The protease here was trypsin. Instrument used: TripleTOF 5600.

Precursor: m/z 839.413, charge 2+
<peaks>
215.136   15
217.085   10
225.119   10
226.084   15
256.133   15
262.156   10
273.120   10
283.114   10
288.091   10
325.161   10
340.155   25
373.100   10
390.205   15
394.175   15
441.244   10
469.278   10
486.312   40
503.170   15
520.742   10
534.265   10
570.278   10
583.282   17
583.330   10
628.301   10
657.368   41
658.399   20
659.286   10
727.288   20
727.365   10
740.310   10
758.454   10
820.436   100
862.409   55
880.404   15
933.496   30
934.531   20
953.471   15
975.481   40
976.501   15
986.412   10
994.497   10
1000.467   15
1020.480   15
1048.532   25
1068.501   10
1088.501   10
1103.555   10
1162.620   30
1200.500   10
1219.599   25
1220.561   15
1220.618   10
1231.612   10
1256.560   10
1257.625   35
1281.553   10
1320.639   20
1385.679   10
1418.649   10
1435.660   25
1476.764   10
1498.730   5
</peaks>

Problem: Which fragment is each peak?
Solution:
| m/z | ion |
|---|---|
| 486.31 | y4 |
| 657.37 | y6 |
| 820.44 | y7 |
| 933.50 | y8 |
| 1048.53 | y9 |
| 1219.60 | y11 |
| 1320.64 | y12 |
| 1435.66 | y13 |
| 469.28 | y4-NH3 |
| 583.33 | y5-NH3 |
| 1418.65 | y13-NH3 |
| 225.12 | b2-H2O |
| 340.16 | b3-H2O |
| 727.29 | b7-H2O |
| 215.14 | a2 |
| 273.12 | TGN internal |

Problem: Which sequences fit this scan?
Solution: EIDTGNDIYGNPITR, 90%

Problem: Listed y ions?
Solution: y4, y6, y7, y8, y9, y11, y12 and y13.

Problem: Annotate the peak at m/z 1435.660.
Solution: It is y13 at m/z 1435.660: the last 13 residues (DTGNDIYGNPITR), charge 1+.

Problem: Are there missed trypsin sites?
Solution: No.